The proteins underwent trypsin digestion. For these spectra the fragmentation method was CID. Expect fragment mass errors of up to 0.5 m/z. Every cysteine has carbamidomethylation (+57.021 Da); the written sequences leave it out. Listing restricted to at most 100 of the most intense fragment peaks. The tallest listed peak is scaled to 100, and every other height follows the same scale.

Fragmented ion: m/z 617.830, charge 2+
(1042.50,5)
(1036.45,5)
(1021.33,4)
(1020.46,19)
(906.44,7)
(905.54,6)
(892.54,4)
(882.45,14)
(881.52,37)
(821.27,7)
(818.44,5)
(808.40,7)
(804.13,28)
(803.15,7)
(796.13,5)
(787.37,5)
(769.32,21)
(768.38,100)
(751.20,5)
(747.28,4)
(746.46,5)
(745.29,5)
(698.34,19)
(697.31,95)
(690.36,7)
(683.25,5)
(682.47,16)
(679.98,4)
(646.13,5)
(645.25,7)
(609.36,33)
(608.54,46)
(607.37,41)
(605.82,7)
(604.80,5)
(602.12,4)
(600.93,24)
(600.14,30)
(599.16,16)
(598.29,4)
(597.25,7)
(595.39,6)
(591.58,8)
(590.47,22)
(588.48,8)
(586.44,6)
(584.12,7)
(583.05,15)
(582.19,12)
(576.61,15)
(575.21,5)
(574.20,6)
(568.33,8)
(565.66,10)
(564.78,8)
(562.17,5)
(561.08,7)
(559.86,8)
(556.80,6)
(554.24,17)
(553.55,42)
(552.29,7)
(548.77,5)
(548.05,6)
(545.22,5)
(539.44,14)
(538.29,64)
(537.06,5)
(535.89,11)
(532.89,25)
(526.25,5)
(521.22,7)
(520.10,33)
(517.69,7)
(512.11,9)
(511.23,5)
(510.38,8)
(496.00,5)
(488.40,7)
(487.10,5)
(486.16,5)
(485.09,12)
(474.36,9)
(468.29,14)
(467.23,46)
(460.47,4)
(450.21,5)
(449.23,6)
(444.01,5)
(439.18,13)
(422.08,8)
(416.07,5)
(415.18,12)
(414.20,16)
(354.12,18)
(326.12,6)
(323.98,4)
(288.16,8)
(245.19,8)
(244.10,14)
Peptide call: AGPGAIAPDAPAAR, 0.99
Formula: C53H87N17O17; Monoisotopic mass: 1233.6466 Da; Share of listed intensity explained: 43%; Bond coverage: 5 of 13; Neutral mass: 1233.645 Da; Termini: one end was not made by the enzyme
Ions assigned: y8 = 768.38, y7 = 697.31, b7 = 538.29, precursor-H2O++ = 608.54, b6 = 467.23, y9 = 881.52, y6 = 600.14, y8 M+1 = 769.32, y7 M+1 = 698.34, b5 = 354.12, y4 = 414.20, y9 M+1 = 882.45, b7 M+1 = 539.44, b6 M+1 = 468.29, a6 = 439.18, y13++ or y6-H2O = 582.19, a5 = 326.12, b6-H2O = 449.23, b13-H2O = 1042.50